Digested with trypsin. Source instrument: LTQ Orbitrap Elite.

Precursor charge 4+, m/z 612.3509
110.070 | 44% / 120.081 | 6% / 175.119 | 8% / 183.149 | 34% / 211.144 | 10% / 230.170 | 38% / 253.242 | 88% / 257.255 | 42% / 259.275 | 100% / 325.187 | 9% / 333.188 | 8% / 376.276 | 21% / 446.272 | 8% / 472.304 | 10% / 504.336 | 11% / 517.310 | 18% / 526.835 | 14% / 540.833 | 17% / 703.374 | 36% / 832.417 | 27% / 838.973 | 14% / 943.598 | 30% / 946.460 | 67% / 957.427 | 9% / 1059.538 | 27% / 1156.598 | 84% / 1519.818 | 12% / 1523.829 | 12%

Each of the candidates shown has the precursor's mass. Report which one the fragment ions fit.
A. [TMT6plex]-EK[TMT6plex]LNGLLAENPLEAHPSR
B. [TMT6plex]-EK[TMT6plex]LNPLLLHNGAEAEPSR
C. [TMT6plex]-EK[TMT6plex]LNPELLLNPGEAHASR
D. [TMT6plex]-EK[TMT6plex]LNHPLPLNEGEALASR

Chosen: D ([TMT6plex]-EK[TMT6plex]LNHPLPLNEGEALASR). b and y ions that find a matching peak: 3 for A, 3 for B, 4 for C and 12 for D.

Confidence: 99%
Fragment matches: 175.12 -> y1, 333.19 -> y3, 446.27 -> y4, 517.31 -> y5, 703.37 -> y7, 832.42 -> y8, 946.46 -> y9, 1059.54 -> y10, 1156.60 -> y11, 943.60 -> b4, 472.30 -> b4++, 540.83 -> b5++, 183.15 -> internal-PL-CO, 211.14 -> internal-PL, 325.19 -> internal-PLN, 110.07 -> imm H, 230.17 -> tag ion